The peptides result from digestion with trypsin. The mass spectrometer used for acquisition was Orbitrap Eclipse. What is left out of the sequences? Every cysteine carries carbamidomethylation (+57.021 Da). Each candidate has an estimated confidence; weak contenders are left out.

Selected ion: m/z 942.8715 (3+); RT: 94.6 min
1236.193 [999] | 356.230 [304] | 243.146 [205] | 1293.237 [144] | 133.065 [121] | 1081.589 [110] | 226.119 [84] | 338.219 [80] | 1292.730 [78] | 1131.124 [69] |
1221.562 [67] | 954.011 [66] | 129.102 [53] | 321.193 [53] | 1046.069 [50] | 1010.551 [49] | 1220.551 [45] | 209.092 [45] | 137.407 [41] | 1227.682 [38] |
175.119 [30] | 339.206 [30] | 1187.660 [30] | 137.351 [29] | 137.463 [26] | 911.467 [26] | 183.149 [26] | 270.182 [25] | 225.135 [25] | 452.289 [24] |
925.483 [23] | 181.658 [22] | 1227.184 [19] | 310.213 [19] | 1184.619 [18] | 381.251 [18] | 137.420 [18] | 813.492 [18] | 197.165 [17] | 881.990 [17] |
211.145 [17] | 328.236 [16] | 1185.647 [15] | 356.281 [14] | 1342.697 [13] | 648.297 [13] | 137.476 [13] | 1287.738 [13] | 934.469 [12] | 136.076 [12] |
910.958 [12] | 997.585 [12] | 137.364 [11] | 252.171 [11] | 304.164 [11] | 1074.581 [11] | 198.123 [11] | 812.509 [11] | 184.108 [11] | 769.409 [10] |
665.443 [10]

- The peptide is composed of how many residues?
  27 residues.

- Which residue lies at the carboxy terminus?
  Arginine, written R.

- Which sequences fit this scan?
  NKIPIVAAIGSPVRPEGNAEQLNAVLR
Estimated confidence: 99%

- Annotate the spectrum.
  y1	175.119
int(IP-CO)	183.149
int(IP)	211.145
b2-H2O	225.135
b2-NH3	226.119
b2	243.146
int(PIV)	310.213
a3	328.236
b3-H2O	338.219
b3-NH3	339.206
b3	356.230
int(PIVA)	381.251
b9-NH3++	452.289
b6	665.443
y7	813.492
y16++	881.990
y18++	954.011
y19++	1010.551
y20++	1046.069
y21++	1081.589
y22++	1131.124
y23++	1187.660
y24-H2O++	1227.184
y24-NH3++	1227.682
y24++	1236.193
y25++	1292.730
y25++ 13C	1293.237

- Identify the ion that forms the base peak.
  m/z: 1236.193 | Ion: y24++ | Description: the last 24 residues (PIVAAIGSPVRPEGNAEQLNAVLR), charge 2+

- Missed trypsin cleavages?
  1 missed: after K2.

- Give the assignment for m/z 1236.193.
  m/z 1236.193 is labelled y24++, which refers to the last 24 residues (PIVAAIGSPVRPEGNAEQLNAVLR), charge 2+.

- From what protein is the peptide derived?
  Possible acyltransferase (Rv3814c, O07809), residues 167 to 193.